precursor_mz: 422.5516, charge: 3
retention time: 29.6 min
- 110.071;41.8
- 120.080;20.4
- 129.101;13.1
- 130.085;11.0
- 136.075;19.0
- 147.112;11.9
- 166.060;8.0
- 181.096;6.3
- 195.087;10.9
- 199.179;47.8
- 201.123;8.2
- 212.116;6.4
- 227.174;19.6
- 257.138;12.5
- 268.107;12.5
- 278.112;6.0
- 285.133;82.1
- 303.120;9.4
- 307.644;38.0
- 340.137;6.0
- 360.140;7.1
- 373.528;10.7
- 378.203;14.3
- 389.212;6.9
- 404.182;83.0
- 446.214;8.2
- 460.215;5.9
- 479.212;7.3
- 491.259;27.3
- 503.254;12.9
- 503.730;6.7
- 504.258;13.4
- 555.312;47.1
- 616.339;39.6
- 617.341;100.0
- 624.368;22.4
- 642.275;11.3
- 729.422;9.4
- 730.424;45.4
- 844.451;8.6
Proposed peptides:
1. FHHGYPT(-18.01)PSLK, 60%
2. FHHGYPTPS(-18.01)LK, 25%
These differ only in where the modification sits.
Precursor neutral mass: 1264.633 Da
Explained peaks, taking the likeliest candidate: 147.11 y1; 624.37 y6; 844.45 y8; 491.26 y9++; 373.53 y10+++; 285.13 b2; 479.21 b4; 642.28 b5; 460.22 b8++; 503.73 b9++; 129.10 y1-H2O; 130.09 y1-NH3; 404.18 b3-H2O; 257.14 a2; 181.10 int. PT(-18.01); 195.09 int. HG; 201.12 int. SL; 110.07 imm. H; 120.08 imm. F; 136.08 imm. Y

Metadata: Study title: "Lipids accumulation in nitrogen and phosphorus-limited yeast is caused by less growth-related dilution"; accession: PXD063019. The study covers Yarrowia lipolytica and Rhodotorula toruloides. Experimental condition: strain: IFO0880; material: cells; method: label-free data-dependent acquisition, Orbitrap Fusion Lumos. Enzyme used for proteolysis: trypsin. Peptides were fragmented with HCD.